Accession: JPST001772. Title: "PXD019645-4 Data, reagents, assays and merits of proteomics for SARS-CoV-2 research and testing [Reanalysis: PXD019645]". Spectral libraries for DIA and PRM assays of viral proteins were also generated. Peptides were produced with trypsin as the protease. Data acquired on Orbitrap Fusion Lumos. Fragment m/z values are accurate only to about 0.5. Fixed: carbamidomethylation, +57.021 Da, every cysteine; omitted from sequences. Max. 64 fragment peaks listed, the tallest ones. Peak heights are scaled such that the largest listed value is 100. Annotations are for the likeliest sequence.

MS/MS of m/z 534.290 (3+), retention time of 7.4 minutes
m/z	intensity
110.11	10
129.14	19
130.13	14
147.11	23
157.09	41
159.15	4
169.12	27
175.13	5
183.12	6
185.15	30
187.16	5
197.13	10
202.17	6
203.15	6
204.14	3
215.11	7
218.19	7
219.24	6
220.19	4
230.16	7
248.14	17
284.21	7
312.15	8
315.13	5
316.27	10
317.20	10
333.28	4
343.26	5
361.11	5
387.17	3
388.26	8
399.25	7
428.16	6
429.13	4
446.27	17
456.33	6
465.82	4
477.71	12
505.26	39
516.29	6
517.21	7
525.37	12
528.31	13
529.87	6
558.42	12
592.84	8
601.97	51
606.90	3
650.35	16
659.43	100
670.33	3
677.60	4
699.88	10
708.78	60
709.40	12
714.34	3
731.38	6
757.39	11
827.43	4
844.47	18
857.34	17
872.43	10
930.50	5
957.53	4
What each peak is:
147.11: y1 +K
248.14: y2 +T
175.13: y3^2+ +T
446.27: y4 +P
731.38: y6 +RE
844.47: y7 +L
957.53: y8 +I
529.87: y9^2+ +T
558.42: y10^2+ +G
601.97: y11^2+ +S
659.43: y12^2+ +D
708.78: y13^2+ +V
185.15: b2 +SP
284.21: b3 +V
399.25: b4 +D
677.60: b13^2+
129.14: y1-18
230.16: y2-18
428.16: y4-18
714.34: y6-17
827.43: y7-17
650.35: y12-18^2+
699.88: y13-18^2+
157.09: a2
757.39: b8 or y14^2+
528.31: p-18^3+
Top candidate: SPVDSGTILREPTTK - 0.99
Modified residues: none
Elemental formula: C68H117N19O25
Calculated monoisotopic mass: 1599.8468 Da
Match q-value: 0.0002
Order not fixed by the main ion series: S1-P2, R10-E11